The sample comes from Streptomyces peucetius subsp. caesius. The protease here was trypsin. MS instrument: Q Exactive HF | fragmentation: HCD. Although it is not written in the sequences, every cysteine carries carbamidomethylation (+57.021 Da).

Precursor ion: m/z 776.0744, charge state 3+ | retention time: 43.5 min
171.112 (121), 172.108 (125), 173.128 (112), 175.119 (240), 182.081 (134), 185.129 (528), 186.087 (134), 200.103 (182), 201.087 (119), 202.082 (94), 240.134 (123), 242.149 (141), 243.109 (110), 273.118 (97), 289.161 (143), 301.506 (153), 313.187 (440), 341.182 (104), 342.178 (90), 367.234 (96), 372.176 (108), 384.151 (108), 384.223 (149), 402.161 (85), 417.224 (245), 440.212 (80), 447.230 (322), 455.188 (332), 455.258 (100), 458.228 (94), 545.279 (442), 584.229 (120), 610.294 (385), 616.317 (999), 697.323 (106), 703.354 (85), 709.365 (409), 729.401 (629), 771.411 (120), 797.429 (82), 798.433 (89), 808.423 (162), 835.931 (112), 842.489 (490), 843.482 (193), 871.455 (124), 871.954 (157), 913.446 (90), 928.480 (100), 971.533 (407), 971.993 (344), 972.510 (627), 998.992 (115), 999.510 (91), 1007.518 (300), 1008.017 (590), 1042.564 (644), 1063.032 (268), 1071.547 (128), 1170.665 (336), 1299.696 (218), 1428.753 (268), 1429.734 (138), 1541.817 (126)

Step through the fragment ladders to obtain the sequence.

Taking the precursor at m/z 776.0744 with its charge of 3+, we get a neutral mass of 2325.201 Da.

y ladder, read from the C-terminal end, beginning with water plus a proton (19.018):
y1 175.119: +156.101 = R
y2 289.161: +114.042 = N
y3 417.224: +128.063 = Q
y4 545.279: +128.055 = Q
y5 616.317: +71.038 = A
y6 729.401: +113.084 = L/I
y7 842.489: +113.088 = L/I
y8 971.533: +129.044 = E
y9 1042.564: +71.031 = A
y10 1170.665: +128.101 = K
y11 1299.696: +129.031 = E
y12 1428.753: +129.057 = E
How far from the last y ion to MH+? 897.46 = an open gap

Start at 1.007 (a proton) and follow the b series from the N-terminus:
b2 185.129: +184.122 = a gap consistent with A + L/I
b3 313.187: +128.058 = Q
b4 384.223: +71.036 = A

Across the two ladders, b 384.223 to the complement of y 1428.753: 514.24 = an open gap

Combined: [gap 184.122]QA[gap 514.24]EEKAELLAQQNR. These steps give only the mass of each gap. Leu and Ile weigh the same, so both are written L.

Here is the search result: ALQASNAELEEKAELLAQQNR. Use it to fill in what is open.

Gap 184.122 -> AL (184.121)
Gap 514.24 -> SNAEL (514.239)
Whole peptide: calculated 2325.192 Da, measured 2325.201.

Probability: 99%
Assignments: 175.12 -> y1, 289.16 -> y2, 417.22 -> y3, 545.28 -> y4, 616.32 -> y5, 729.40 -> y6, 842.49 -> y7, 971.53 -> y8, 1042.56 -> y9, 1170.67 -> y10, 1299.70 -> y11, 1428.75 -> y12, 1541.82 -> y13, 771.41 -> y13²⁺, 835.93 -> y14²⁺, 871.46 -> y15²⁺, 928.48 -> y16²⁺, 971.99 -> y17²⁺, 1007.52 -> y18²⁺, 1071.55 -> y19²⁺, 185.13 -> b2, 313.19 -> b3, 384.22 -> b4, 998.99 -> y18-NH3²⁺, 1063.03 -> y19-NH3²⁺, 172.11 -> int QA-CO, 186.09 -> int NA, 200.10 -> int QA, 201.09 -> int AE, 202.08 -> int SN, 242.15 -> int LQ, 243.11 -> int QN, 273.12 -> int ASN, 372.18 -> int ELE, 402.16 -> int SNAE, 458.23 -> int EEKA, 871.95 -> y15²⁺+i, 1008.02 -> y18²⁺+i
Apparently also in the isolation window: AVHTAFGLDSDSDEAVVYGGTGR (3+, m/z 775.37): 171.11 -> b2, 447.23 -> y5, 610.29 -> y6, 709.37 -> y7, 797.43 -> b8